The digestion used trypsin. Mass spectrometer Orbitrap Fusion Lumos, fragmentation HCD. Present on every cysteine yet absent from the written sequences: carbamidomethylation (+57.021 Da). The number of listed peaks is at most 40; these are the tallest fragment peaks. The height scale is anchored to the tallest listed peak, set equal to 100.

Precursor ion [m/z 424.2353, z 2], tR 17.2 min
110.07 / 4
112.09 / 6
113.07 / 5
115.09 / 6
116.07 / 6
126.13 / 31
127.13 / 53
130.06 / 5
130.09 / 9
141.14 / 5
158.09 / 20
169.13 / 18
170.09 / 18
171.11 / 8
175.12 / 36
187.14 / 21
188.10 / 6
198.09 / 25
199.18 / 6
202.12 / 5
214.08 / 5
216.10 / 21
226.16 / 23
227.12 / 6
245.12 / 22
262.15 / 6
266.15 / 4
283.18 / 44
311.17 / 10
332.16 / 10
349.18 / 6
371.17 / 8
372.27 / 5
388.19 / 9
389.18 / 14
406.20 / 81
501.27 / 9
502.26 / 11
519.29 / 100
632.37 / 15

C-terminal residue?
Arginine, written R.

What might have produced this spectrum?
GGTILGSSR (99%)

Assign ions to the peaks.
Imm-R-NH3 (112.09), y1-NH3 (158.09), internal LG (171.11), y1 (175.12), a3 (188.10), b3-H2O (198.09), b3 (216.10), y2-NH3 (245.12), y2 (262.15), b4-H2O (311.17), y3-NH3 (332.16), y3 (349.18), y4-H2O (388.19), y4-NH3 (389.18), y4 (406.20), y5-H2O (501.27), y5-NH3 (502.26), y5 (519.29), y6 (632.37)